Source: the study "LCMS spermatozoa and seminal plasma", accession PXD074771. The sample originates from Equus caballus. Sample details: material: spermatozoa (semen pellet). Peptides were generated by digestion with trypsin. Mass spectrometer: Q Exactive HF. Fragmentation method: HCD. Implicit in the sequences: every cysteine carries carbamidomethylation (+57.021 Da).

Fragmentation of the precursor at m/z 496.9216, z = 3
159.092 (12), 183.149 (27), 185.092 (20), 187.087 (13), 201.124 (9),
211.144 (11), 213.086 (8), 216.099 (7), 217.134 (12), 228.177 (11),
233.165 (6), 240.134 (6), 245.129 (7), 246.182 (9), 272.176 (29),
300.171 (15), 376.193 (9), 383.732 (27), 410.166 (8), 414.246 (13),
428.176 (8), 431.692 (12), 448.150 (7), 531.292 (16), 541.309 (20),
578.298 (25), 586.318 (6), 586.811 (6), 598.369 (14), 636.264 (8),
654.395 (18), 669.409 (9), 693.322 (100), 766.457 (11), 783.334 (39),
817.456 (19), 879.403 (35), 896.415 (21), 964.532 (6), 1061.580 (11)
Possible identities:
* DPSQPFYLGHTVK - 99%
Modifications: none
Error: +1.4 ppm
Explained intensity: 27%
Bond coverage: 7 of 12
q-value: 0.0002
Assignments:
159.092 (12) "none", 183.149 (27) "none", 185.092 (20) "a2", 187.087 (13) "none", 201.124 (9) "none",
211.144 (11) "none", 213.086 (8) "b2", 216.099 (7) "none", 217.134 (12) "none", 228.177 (11) "none",
233.165 (6) "none", 240.134 (6) "none", 245.129 (7) "none", 246.182 (9) "y2", 272.176 (29) "none",
300.171 (15) "none", 376.193 (9) "none", 383.732 (27) "none", 410.166 (8) "b4-H2O", 414.246 (13) "none",
428.176 (8) "b4", 431.692 (12) "none", 448.150 (7) "none", 531.292 (16) "y9^2+", 541.309 (20) "y5",
578.298 (25) "int PFYLG", 586.318 (6) "y10-H2O^2+", 586.811 (6) "y10-NH3^2+", 598.369 (14) "none", 636.264 (8) "none",
654.395 (18) "y6", 669.409 (9) "none", 693.322 (100) "none", 766.457 (11) "none", 783.334 (39) "none",
817.456 (19) "y7", 879.403 (35) "none", 896.415 (21) "none", 964.532 (6) "y8", 1061.580 (11) "y9"
Probably mixed in: DIPAALPAAR (2+, m/z 497.79): y4 414.246, y6 598.369, y7 669.409, y8 766.457